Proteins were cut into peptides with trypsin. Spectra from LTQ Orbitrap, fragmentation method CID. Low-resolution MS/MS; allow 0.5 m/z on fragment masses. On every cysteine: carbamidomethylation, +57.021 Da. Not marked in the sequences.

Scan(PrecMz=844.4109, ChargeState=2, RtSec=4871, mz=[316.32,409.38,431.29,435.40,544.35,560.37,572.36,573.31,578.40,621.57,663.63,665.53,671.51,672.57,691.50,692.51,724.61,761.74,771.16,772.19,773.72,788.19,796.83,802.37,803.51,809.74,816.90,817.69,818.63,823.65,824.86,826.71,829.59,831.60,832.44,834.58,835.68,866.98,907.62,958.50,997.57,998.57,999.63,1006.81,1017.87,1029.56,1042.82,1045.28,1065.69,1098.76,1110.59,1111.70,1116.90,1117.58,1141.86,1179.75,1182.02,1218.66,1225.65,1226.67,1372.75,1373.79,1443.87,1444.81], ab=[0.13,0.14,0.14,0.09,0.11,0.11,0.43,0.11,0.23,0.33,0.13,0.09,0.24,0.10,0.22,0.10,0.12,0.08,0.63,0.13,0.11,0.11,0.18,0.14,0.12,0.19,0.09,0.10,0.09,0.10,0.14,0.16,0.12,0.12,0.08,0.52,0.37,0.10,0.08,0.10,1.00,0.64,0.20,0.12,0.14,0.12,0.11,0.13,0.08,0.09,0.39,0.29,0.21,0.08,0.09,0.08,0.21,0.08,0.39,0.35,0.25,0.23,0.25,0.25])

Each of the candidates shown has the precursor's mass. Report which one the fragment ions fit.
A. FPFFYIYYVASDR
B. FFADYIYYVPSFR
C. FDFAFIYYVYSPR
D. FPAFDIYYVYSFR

D, i.e. FPAFDIYYVYSFR.

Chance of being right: 0.99
Labelled peaks: {"316.32": "b(3)", "409.38": "y(3)", "435.40": "a(4)", "560.37": "b(5)-H2O", "572.36": "y(4)", "573.31": "y(4) 13C", "578.40": "b(5)", "671.51": "y(5)", "672.57": "y(5) 13C", "691.50": "b(6)", "692.51": "b(6) 13C", "771.16": "y(12)(2+)", "834.58": "y(6)", "997.57": "y(7)", "998.57": "y(7) 13C", "1110.59": "y(8)", "1111.70": "y(8) 13C", "1225.65": "y(9)", "1226.67": "y(9) 13C", "1372.75": "y(10)", "1373.79": "y(10) 13C", "1443.87": "y(11)", "1444.81": "y(11) 13C"}